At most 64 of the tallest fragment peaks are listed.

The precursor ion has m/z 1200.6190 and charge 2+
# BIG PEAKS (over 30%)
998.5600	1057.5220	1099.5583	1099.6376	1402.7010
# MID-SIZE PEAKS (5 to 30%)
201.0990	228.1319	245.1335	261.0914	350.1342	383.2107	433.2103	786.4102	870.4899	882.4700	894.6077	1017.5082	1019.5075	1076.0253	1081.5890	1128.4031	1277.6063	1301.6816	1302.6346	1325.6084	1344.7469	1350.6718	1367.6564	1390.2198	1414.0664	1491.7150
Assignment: NIIIATGSEVTPFPGIEIDEER
Certainty: about even
Annotation: 228.1319 = b2, 433.2103 = y3, 882.4700 = b9-NH3, 998.5600 = b10, 1057.5220 = y9, 1081.5890 = b11-H2O, 1402.7010 = y12

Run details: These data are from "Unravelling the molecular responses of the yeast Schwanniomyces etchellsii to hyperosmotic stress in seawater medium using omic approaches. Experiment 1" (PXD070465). Experimental condition: organism: Schwanniomyces etchellsii; strain: CECT 11406; material: yeast cells. Digest: trypsin. Measurements were performed with TripleTOF 6600+ as the instrument.